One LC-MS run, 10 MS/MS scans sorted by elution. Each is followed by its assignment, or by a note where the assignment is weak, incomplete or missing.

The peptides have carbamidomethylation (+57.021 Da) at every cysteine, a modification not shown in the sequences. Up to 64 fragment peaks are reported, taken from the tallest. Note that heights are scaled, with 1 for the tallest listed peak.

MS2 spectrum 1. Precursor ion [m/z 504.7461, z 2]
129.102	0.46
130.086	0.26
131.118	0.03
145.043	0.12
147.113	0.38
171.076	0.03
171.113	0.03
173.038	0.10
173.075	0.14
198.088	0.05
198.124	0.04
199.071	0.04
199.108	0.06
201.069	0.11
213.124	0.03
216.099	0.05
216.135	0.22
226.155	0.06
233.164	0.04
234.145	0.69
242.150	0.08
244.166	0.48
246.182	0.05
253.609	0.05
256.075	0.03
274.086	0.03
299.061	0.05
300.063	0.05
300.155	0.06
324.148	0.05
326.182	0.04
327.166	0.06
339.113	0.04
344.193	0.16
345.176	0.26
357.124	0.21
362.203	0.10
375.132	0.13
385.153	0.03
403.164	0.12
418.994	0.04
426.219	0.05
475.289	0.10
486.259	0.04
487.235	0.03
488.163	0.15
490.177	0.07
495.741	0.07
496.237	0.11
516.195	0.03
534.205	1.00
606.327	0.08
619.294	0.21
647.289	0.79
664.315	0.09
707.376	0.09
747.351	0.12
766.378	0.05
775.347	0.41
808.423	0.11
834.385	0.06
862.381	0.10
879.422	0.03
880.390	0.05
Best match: unknown

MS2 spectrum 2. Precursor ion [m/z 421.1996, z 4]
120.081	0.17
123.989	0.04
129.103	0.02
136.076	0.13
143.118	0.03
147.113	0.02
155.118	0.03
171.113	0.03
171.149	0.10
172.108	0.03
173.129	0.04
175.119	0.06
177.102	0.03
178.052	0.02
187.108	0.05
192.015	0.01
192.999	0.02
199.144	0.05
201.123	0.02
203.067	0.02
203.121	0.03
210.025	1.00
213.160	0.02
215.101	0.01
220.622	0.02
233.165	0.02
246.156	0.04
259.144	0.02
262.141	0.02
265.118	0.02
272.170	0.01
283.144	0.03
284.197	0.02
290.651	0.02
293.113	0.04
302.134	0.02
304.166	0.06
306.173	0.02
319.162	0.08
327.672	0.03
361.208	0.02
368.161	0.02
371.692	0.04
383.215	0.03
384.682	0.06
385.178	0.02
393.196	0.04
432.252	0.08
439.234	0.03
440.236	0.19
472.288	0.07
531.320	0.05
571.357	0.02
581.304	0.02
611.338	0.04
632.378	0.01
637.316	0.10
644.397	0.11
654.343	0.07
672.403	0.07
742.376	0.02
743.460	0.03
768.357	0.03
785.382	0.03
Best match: VGFYESDVMGR[Deamidated]GHAR
Conf.: high, 90%
Calculated mass: 1680.7678 Da
Mass error: +0.9 ppm
Bonds covered: 7 of 14
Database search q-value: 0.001
Ion assignments: F immonium = 120.081, a2 = 129.103, Y immonium = 136.076, y1 = 175.119, y4²⁺ = 220.622, y2 = 246.156, y5-NH3²⁺ = 290.651, int(SDV) = 302.134, b3 = 304.166, y6-NH3²⁺ = 319.162, y6²⁺ = 327.672, int(GFY) = 368.161, y3 = 383.215, y7-NH3²⁺ = 384.682, y7²⁺ = 393.196, y4 = 440.236, y6-NH3 = 637.316, y6 = 654.343, y7-NH3 = 768.357, y7 = 785.382

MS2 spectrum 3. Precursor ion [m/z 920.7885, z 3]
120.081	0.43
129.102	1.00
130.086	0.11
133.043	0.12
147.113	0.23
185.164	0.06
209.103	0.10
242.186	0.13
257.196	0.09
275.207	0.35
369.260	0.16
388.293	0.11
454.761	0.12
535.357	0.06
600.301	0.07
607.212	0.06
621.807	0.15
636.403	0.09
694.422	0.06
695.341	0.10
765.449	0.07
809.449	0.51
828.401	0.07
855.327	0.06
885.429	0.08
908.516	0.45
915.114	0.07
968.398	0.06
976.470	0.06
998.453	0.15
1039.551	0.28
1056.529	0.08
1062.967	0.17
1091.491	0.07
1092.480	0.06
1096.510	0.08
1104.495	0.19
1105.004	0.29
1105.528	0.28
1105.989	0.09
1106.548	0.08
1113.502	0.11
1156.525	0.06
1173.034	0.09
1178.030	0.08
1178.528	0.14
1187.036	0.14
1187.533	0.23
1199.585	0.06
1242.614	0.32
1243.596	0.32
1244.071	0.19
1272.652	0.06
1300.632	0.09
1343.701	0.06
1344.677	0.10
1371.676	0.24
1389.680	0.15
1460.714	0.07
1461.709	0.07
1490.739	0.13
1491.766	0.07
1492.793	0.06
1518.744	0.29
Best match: LVRPEVDVMCTAFHD[Dehydrated]NEETFLKK
Conf.: low, 60%
Competing matches: LVRPEVDVMCTAFHDNE[Dehydrated]ETFLKK [very low, 30%]
Ion assignments (best match): F immonium = 120.081, y1-H2O = 129.102, y1-NH3 = 130.086, C(cam) immonium = 133.043, y1 = 147.113, a2 = 185.164, int(LK) = 242.186, y2-H2O = 257.196, y2 = 275.207, b3 = 369.260, y3 = 388.293, b8²⁺ = 454.761, y4 = 535.357, b10²⁺ = 600.301, y10²⁺ = 621.807, y5 = 636.403, b6 = 694.422, y11²⁺ = 695.341, y6 = 765.449, b7 = 809.449, b14²⁺ = 828.401, b8 = 908.516, prec-NH3³⁺ = 915.114, b17²⁺ = 998.453, b9 = 1039.551, b18²⁺ = 1062.967, b19-H2O²⁺ = 1104.495, b19-NH3²⁺ = 1105.004, b19²⁺ = 1113.502, b20-H2O²⁺ = 1178.030, b20-NH3²⁺ = 1178.528, b20²⁺ = 1187.036, y20-H2O²⁺ = 1187.533, b10 = 1199.585, y10 = 1242.614, b21²⁺ = 1243.596, b11 = 1300.632, b12 = 1371.676, y11 = 1389.680, y12 = 1460.714, y12 M+1 = 1461.709, a13 = 1490.739, b13 = 1518.744

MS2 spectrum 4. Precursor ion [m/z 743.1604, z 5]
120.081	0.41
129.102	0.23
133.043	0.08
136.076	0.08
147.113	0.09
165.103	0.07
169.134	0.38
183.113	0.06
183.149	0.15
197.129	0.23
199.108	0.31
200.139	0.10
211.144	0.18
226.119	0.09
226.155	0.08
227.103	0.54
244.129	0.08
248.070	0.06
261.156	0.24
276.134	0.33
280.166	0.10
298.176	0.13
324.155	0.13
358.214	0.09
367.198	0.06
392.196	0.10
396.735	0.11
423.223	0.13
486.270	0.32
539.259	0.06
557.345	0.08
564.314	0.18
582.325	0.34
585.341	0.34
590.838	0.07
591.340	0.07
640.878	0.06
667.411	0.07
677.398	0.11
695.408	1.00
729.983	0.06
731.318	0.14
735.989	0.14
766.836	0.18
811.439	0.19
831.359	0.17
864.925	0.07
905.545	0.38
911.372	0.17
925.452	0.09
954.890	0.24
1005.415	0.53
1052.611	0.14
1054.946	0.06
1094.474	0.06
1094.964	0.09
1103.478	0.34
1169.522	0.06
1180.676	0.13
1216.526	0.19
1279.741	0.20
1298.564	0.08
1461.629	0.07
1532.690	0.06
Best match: KPTPASIPLFQVPEPVTSCEAYEEDRETFMNK picked at isotope +1
Conf.: very high, 99%
Calculated mass: 3709.7644 Da
Bonds covered: 23 of 31
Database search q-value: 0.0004
Ion assignments: F immonium = 120.081, y1-H2O = 129.102, C(cam) immonium = 133.043, Y immonium = 136.076, y1 = 147.113, int(VP-CO) = 169.134, int(IP-CO) = 183.149, int(VP) = 197.129, int(PT) = 199.108, int(IP) = 211.144, b2 = 226.155, int(PE) = 227.103, y2-NH3 = 244.129, int(SC) = 248.070, y2 = 261.156, int(FQ) = 276.134, int(SIP-H2O) = 280.166, int(SIP) = 298.176, int(PEP) = 324.155, int(PLF) = 358.214, int(PTPA) = 367.198, y3 = 392.196, b8²⁺ = 396.735, int(VPEP) = 423.223, int(PLFQ) = 486.270, y4 = 539.259, b6-H2O = 564.314, b6 = 582.325, int(PLFQV) = 585.341, b11²⁺ = 590.838, b11²⁺ M+1 = 591.340, a7 = 667.411, b7-H2O = 677.398, b7 = 695.408, y11²⁺ = 731.318, y18³⁺ = 735.989, y12²⁺ = 766.836, y13²⁺ = 831.359, b9 = 905.545, y14²⁺ = 911.372, y7 = 925.452, y15²⁺ = 954.890, y16²⁺ = 1005.415, b10 = 1052.611, y17²⁺ = 1054.946, y18-H2O²⁺ = 1094.474, y18-NH3²⁺ = 1094.964, y18²⁺ = 1103.478, y9 = 1169.522, b11 = 1180.676, y20²⁺ = 1216.526, b12 = 1279.741, y10 = 1298.564, y11 = 1461.629

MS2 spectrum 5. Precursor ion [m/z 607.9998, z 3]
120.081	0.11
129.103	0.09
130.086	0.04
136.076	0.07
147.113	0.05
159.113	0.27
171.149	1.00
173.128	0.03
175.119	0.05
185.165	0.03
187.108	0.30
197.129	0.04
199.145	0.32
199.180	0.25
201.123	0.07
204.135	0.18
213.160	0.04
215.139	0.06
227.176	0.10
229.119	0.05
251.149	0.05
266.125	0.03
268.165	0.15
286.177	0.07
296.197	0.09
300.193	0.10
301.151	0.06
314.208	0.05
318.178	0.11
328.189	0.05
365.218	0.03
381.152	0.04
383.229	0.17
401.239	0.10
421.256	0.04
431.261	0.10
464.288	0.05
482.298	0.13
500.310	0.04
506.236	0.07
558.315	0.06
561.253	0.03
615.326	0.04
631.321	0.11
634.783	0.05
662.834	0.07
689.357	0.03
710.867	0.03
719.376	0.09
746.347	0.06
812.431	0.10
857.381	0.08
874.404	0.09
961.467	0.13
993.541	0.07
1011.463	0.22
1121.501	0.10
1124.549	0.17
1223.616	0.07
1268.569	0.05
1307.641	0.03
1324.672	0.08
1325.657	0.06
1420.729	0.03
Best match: none found

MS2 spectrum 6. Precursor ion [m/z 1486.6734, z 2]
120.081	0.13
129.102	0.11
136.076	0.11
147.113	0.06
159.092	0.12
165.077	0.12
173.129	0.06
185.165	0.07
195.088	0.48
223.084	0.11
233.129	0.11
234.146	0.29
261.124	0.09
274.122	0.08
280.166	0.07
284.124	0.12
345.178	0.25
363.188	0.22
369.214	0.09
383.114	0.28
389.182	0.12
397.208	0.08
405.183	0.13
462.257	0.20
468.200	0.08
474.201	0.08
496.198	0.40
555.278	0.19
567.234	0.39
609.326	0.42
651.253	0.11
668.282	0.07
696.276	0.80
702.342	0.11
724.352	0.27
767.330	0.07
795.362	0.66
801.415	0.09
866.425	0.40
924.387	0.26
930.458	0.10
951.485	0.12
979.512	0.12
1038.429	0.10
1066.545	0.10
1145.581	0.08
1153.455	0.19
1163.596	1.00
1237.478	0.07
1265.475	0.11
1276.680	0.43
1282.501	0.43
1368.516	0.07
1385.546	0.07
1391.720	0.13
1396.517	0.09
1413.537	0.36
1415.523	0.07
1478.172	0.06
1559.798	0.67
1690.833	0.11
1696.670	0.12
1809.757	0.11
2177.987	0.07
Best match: SH[Oxidation]CIAEVENDE[Dehydrated]MPADLPSLAADFVESK
Conf.: high, 90%
Calculated mass: 2971.3216 Da
Mass error: +3.6 ppm
Bonds covered: 13 of 26
Ion assignments: F immonium = 120.081, y1-H2O = 129.102, y1 = 147.113, b2-H2O = 223.084, y2 = 234.146, int(CI) = 274.122, int(PAD) = 284.124, y3-H2O = 345.178, y3 = 363.188, int(PSLA) = 369.214, b3-H2O = 383.114, int(PADL) = 397.208, y4 = 462.257, int(CIAE) = 474.201, b4-H2O = 496.198, int(PSLAAD) = 555.278, b5-H2O = 567.234, y5 = 609.326, b6-H2O = 696.276, y6 = 724.352, y8 = 866.425, b8-H2O = 924.387, y9 = 979.512, b9-H2O = 1038.429, y10 = 1066.545, y11-H2O = 1145.581, b10-H2O = 1153.455, y11 = 1163.596, b11-NH3 = 1265.475, y12 = 1276.680, b11 = 1282.501, a12 = 1385.546, b12-NH3 = 1396.517, b12 = 1413.537, y15 = 1559.798, y16 = 1690.833, b15 = 1696.670, b16 = 1809.757

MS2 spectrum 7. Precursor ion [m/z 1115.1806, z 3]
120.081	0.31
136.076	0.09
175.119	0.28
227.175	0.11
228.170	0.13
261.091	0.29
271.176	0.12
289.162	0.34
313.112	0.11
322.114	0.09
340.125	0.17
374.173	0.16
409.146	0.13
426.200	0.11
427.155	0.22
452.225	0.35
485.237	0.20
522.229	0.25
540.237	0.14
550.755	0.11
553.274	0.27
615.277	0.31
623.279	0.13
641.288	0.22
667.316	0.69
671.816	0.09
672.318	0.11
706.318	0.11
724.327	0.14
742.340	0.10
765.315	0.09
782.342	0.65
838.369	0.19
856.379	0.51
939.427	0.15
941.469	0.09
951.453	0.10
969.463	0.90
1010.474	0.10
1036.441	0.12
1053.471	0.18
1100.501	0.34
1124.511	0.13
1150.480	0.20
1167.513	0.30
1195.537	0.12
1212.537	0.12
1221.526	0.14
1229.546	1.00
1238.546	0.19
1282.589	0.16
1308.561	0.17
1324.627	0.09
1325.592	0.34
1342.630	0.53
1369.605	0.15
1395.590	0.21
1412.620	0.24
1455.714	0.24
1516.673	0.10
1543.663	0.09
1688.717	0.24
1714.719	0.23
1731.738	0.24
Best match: DSHSLTTNIMEILRGDFSSANN[Deamidated]RDNTYNR picked at isotope +1
Conf.: high, 85%
Calculated mass: 3341.5331 Da
Bonds covered: 23 of 28
Ion assignments: F immonium = 120.081, Y immonium = 136.076, y1 = 175.119, int(IL) = 227.175, int(ME) = 261.091, y2 = 289.162, b3-H2O = 322.114, b3 = 340.125, int(IME) = 374.173, b4-H2O = 409.146, b4 = 427.155, y3 = 452.225, b9²⁺ = 485.237, b5-H2O = 522.229, b5 = 540.237, b10²⁺ = 550.755, y4 = 553.274, b11²⁺ = 615.277, b6-H2O = 623.279, b6 = 641.288, y5 = 667.316, b12²⁺ = 671.816, b12²⁺ M+1 = 672.318, b7-H2O = 724.327, b7 = 742.340, y6-NH3 = 765.315, y6 = 782.342, b8-H2O = 838.369, b8 = 856.379, a9 = 941.469, b9-H2O = 951.453, b9 = 969.463, y8-NH3 = 1036.441, y8 = 1053.471, b10 = 1100.501, y9-NH3 = 1150.480, y9 = 1167.513, y10-NH3 = 1221.526, b11 = 1229.546, y10 = 1238.546, y11-NH3 = 1308.561, b12-H2O = 1324.627, y11 = 1325.592, b12 = 1342.630, y12-NH3 = 1395.590, y12 = 1412.620, b13 = 1455.714, y15-NH3 = 1714.719, y15 = 1731.738

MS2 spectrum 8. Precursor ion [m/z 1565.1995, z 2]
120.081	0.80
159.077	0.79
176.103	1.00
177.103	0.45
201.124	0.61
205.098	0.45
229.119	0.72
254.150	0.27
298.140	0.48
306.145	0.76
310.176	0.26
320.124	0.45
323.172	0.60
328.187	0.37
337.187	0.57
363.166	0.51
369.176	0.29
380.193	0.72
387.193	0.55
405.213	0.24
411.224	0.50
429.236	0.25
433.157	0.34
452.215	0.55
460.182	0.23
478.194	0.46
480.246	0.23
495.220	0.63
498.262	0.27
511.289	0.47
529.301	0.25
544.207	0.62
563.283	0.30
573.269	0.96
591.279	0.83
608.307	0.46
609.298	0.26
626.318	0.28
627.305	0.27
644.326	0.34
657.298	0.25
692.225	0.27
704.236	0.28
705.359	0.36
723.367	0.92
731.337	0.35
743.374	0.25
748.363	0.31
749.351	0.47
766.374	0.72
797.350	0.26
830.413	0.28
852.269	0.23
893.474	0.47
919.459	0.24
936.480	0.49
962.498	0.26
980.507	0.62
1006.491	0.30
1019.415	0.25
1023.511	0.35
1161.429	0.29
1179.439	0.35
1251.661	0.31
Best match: EVVTSEDGSDCPEAMDLGTLSGIGTLDGFR[Deamidated]
Conf.: low, 40%
Ion assignments: F immonium = 120.081, y1-NH3 = 159.077, y1 = 176.103, int(GF-CO) = 177.103, a2 = 201.124, int(GF) = 205.098, b2 = 229.119, int(PEA) = 298.140, y2-NH3 = 306.145, b3-H2O = 310.176, int(DGF) = 320.124, y2 = 323.172, b3 = 328.187, y3-NH3 = 363.166, y3 = 380.193, b4-H2O = 411.224, b4 = 429.236, int(TSED) = 433.157, y4-NH3 = 478.194, y4 = 495.220, b5-H2O = 498.262, int(PEAMD) = 544.207, y5-NH3 = 591.279, y5 = 608.307, b6-H2O = 627.305, y7-H2O = 748.363, y7-NH3 = 749.351, y7 = 766.374, y9-NH3 = 919.459, y9 = 936.480, y10-NH3 = 1006.491, b10 = 1019.415, y10 = 1023.511, b11-H2O = 1161.429, b11 = 1179.439

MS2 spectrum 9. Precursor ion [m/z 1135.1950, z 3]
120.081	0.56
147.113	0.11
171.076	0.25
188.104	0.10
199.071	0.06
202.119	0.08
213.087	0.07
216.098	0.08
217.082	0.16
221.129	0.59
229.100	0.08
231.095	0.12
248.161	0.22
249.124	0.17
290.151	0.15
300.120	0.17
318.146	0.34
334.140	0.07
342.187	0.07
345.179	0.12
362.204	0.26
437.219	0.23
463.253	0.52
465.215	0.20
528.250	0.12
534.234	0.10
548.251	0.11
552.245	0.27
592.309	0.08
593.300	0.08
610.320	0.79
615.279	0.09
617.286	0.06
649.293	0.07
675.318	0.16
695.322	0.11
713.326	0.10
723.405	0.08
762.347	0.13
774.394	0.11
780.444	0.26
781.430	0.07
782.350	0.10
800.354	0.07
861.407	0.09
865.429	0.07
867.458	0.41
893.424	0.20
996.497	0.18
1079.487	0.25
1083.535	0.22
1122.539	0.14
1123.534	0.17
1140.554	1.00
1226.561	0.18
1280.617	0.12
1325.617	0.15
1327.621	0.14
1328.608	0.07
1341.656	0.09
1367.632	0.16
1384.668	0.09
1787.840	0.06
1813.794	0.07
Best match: TFP[Oxidation]GFFSPMLGEFVSETESR[Deamidated]GSESGIFTNTK
Conf.: low, 40%
Ion assignments: F immonium = 120.081, y1 = 147.113, int(P[Oxidation]G) = 171.076, int(TN-CO) = 188.104, int(SE-H2O) = 199.071, int(TN) = 216.098, int(SE) = 217.082, a2 = 221.129, int(PM) = 229.100, y2 = 248.161, b2 = 249.124, int(FP[Oxidation]G) = 318.146, int(GEF) = 334.140, int(PML) = 342.187, y3-NH3 = 345.179, y3 = 362.204, y4 = 463.253, int(FP[Oxidation]GF) = 465.215, int(PMLGE) = 528.250, b5-H2O = 548.251, int(P[Oxidation]GFFS) = 552.245, y5-H2O = 592.309, y5-NH3 = 593.300, y5 = 610.320, int(PMLGEF) = 675.318, b6-H2O = 695.322, b6 = 713.326, y6 = 723.405, b7-H2O = 782.350, b7 = 800.354, y8 = 867.458, y9 = 996.497, y10 = 1083.535, y11-H2O = 1122.539, b10-H2O = 1123.534, y11 = 1140.554, y12-NH3 = 1280.617, b12 = 1327.621, y13-NH3 = 1367.632, y13 = 1384.668, y17-NH3 = 1813.794

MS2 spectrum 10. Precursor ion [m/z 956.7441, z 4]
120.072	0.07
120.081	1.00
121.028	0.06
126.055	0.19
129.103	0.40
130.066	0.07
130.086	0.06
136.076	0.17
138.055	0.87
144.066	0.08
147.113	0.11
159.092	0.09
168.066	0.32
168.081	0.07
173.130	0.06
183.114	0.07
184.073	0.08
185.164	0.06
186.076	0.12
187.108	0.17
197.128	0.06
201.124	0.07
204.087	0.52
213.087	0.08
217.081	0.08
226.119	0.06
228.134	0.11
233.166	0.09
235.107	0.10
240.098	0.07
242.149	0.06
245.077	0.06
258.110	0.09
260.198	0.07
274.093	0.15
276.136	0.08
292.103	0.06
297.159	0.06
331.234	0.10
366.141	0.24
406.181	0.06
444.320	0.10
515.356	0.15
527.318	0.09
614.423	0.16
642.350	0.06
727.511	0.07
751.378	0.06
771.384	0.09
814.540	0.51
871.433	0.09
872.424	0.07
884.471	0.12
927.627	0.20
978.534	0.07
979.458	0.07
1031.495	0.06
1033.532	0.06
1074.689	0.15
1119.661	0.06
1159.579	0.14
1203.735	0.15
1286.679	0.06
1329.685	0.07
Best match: DKAVIDEIFQGLDANQDEQVDFQEFISLVAIALK picked at isotope +2
Conf.: very high, 98%
Calculated mass: 3820.9411 Da
Bonds covered: 17 of 33
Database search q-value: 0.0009
Ion assignments: F immonium = 120.081, y1-H2O = 129.103, y1-NH3 = 130.086, y1 = 147.113, b2-H2O = 226.119, y2 = 260.198, b3-H2O = 297.159, y3 = 331.234, y4 = 444.320, y5 = 515.356, b5 = 527.318, y6 = 614.423, b6 = 642.350, y7 = 727.511, b7 = 771.384, y8 = 814.540, b8 = 884.471, y9 = 927.627, y10 = 1074.689, b10 = 1159.579, y11 = 1203.735, b12 = 1329.685

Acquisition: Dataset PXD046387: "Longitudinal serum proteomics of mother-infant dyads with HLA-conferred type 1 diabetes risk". The sample was taken from Homo sapiens. Serum proteomes were profiled longitudinally in mother-infant dyads with HLA-conferred type 1 diabetes susceptibility, where infants were weaned to extensively hydrolyzed or regular infant formula. Maternal samples were taken in pregnancy, at delivery and postpartum, and infant samples from cord blood onward, to study feeding effects, dyad correlations and perinatal and age-related changes. Recorded for this sample: material: cord blood serum; clinical group: HLA-conferred type 1 diabetes risk; time: birth. Digestion: trypsin. How were the spectra acquired? On Q Exactive HF, using HCD.